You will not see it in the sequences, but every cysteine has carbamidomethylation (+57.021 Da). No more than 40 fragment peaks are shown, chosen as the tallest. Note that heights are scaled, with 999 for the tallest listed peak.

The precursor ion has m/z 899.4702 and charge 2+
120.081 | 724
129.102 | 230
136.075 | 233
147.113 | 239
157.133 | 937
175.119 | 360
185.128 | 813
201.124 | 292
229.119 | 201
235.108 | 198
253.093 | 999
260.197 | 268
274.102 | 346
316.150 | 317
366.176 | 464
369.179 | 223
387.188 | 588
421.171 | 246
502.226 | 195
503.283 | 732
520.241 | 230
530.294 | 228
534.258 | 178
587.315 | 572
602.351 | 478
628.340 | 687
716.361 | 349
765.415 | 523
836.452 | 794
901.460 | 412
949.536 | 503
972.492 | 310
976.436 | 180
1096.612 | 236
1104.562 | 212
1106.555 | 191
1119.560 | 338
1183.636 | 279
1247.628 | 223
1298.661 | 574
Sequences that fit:
1. ALSDIDSFIAYVGADLK, probability 99%
Chemical formula: C82H128N18O27 | Matched intensity: 58% | Bond coverage: 12 of 16 | Order not shown by the fragments: A1-L2, S3-D4, G13-D15
Fragment ions: 147.11 y1, 260.20 y2, 503.28 y5, 602.35 y6, 765.42 y7, 836.45 y8, 949.54 y9, 1096.61 y10, 1183.64 y11, 1298.66 y12, 185.13 b2, 387.19 b4, 129.10 y1-H2O, 369.18 b4-H2O, 157.13 a2, 201.12 internal LS, 229.12 internal DI, 235.11 internal SF, 316.15 internal LSD, 120.08 imm(F), 136.08 imm(Y)

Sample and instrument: The sample was sourced from Mus musculus. Protease used: trypsin. The fragmentation method was HCD, and the measurements were made on Orbitrap Exploris 480.